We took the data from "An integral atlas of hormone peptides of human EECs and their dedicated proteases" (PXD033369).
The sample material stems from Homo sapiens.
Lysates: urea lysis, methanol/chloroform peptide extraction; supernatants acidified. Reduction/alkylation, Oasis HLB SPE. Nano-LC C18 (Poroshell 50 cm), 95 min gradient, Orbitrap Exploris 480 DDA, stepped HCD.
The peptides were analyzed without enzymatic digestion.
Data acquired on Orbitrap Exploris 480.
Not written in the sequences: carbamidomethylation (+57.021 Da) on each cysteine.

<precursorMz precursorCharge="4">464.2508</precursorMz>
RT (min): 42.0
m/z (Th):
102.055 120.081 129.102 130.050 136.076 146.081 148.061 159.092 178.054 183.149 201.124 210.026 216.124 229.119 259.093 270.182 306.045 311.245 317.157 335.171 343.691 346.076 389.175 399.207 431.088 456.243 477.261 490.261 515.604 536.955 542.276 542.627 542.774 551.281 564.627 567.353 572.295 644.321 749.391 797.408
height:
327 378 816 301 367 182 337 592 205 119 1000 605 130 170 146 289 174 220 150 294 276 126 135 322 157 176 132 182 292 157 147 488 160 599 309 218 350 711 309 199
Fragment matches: 148.06 [y1] | 317.16 [y5(2+)] | 551.28 [y9(2+)] | 644.32 [y10(2+)] | 749.39 [y12(2+)] | 542.63 [y13(3+)] | 229.12 [b2] | 567.35 [b5] | 130.05 [y1-H2O] | 259.09 [y2-H2O] | 542.28 [y9-H2O(2+)] | 201.12 [a2] | 102.06 [E immonium] | 159.09 [W immonium] | 542.77 [y9-H2O(2+) iso1]
Call: DIKPIWQRPSKEVEE, probability 90%
Mods: none
Formula: C83H132N22O26
Theoretical neutral mass: 1852.9683 Da
Protein match: Endoplasmin (HSP90B1, P14625)
Precursor neutral mass: 1852.974 Da